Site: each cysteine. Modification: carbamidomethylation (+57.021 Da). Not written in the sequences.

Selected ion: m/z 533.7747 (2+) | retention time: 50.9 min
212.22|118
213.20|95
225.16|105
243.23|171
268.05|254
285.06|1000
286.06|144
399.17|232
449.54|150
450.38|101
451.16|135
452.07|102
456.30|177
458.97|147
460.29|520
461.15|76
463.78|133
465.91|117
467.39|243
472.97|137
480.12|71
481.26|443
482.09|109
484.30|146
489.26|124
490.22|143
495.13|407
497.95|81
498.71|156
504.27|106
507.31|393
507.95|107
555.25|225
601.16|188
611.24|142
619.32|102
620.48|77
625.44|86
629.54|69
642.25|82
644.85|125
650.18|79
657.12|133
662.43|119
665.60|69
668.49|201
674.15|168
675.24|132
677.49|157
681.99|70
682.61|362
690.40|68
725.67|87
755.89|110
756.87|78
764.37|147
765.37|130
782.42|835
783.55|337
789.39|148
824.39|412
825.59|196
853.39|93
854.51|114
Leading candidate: FHNIVNVHS
Posterior probability: 0.99
PTMs: none; Chemical formula: C48H71N15O13; Precursor mass error: -0.7 ppm; Backbone bonds with an ion: 7 of 8; Protein: Triosephosphate isomerase (tpi1, P07669); Residues: 240-248; Protein's organism: Schizosaccharomyces pombe; Neutral mass: 1065.535 Da
Annotated peaks: 243.23 y2, 285.06 b2, 399.17 b3, 456.30 y4, 460.29 y8^2+, 481.26 b8^2+, 555.25 y5, 611.24 b5, 650.18 y6-H2O, 668.49 y6, 782.42 y7, 783.55 y7 iso1, 824.39 b7

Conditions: Taxon: Schizosaccharomyces pombe OY26. Sample details: strain: oy26; material: whole cell lysate; extract: in-gel digest with GluC. Proteins were subjected to digestion with Glu-C. The fragmentation method was CID, and the measurements were made on LTQ Orbitrap Elite. Fragment masses are of low resolution, good to about 0.5 m/z.